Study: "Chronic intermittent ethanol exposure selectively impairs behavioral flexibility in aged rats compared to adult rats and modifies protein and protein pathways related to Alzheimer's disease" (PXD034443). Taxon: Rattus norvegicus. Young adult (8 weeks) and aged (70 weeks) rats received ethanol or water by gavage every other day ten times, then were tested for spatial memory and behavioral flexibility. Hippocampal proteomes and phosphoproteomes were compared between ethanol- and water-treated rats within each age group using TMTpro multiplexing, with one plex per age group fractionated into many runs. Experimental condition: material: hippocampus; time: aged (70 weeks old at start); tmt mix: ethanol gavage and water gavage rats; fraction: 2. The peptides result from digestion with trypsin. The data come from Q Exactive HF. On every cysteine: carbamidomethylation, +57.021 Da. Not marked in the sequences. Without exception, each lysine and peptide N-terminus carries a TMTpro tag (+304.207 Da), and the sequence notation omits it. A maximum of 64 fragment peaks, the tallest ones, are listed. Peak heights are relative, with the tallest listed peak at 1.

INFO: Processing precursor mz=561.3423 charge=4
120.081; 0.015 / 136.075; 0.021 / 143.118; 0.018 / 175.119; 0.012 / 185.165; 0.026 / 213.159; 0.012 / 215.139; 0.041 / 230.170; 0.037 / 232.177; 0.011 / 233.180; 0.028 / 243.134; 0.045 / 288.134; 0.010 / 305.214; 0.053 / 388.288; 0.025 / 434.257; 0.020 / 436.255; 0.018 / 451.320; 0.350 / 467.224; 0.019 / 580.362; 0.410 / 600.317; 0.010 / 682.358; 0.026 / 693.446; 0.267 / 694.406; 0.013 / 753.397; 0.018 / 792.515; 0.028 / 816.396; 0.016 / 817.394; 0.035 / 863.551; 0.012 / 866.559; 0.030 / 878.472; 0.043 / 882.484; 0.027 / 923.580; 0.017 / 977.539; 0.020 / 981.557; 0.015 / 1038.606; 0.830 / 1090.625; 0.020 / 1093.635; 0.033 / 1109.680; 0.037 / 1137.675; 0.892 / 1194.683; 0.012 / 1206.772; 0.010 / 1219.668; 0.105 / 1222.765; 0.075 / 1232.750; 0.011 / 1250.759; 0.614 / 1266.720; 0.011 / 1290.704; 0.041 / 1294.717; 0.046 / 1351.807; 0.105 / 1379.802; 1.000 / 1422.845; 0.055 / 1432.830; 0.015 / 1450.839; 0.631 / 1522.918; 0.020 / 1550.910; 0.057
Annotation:
- y1, 451.320
- y2, 580.362
- y3, 693.446
- y4, 792.515
- y5, 863.551
- b1, 434.257
- b2, 866.559
- b3, 923.580
- b4, 1038.606
- b5, 1137.675
- b6, 1250.759
- b7, 1379.802
- b8, 1450.839
- b6-H2O, 1232.750
- b8-H2O, 1432.830
- a5, 1109.680
- a6, 1222.765
- a7, 1351.807
- a8, 1422.845
- int VL-CO, 185.165
- int VL, 213.159
- int LE-CO, 215.139
- int LE, 243.134
- whole tag, 305.214
Proposed sequence: EKGDVLEAVLEK
Estimated probability: 0.99
Also possible: none
Intensity explained: 88%
Bonds covered: 11 of 11
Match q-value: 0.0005
Protein: Reticulon-3 (Rtn3, Q6RJR6)
Position in protein: 596-607
Precursor neutral mass: 2241.340 Da